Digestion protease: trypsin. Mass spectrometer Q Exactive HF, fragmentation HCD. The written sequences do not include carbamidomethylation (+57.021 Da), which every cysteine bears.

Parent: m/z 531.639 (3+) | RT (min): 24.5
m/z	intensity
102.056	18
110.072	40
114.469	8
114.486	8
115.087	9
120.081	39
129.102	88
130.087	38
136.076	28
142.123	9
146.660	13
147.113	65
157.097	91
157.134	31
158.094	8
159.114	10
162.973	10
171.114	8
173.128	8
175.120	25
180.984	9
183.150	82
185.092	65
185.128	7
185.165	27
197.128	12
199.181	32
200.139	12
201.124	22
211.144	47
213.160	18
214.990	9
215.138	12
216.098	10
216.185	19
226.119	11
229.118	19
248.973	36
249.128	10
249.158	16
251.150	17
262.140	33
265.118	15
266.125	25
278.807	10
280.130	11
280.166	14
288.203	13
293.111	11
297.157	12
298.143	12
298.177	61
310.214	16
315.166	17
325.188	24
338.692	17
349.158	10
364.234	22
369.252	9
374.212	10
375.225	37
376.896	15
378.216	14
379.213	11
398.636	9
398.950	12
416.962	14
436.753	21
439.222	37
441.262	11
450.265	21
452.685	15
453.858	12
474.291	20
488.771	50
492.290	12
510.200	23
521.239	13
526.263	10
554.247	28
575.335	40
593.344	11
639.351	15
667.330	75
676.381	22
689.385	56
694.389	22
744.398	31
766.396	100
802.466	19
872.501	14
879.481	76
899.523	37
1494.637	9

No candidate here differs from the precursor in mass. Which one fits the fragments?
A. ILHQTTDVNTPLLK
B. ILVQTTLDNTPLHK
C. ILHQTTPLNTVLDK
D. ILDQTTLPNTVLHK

ILHQTTPLNTVLDK, candidate C. In terms of matched b and y ions, the counts are 7 for A, 2 for B, 13 for C and 1 for D.

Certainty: near certain
Interpreted peaks: 147.113 is y1, 262.140 is y2, 375.225 is y3, 474.291 is y4, 575.335 is y5, 689.385 is y6, 802.466 is y7, 899.523 is y8, 450.265 is y8++, 364.234 is b3, 492.290 is b4, 593.344 is b5, 694.389 is b6, 129.102 is y1-H2O, 130.087 is y1-NH3, 441.262 is y8-H2O++, 676.381 is b6-H2O, 338.692 is b6-H2O++, 199.181 is a2, 297.157 is NTV-H2O internal, 315.166 is NTV internal, 325.188 is PLN internal, 110.072 is immonium H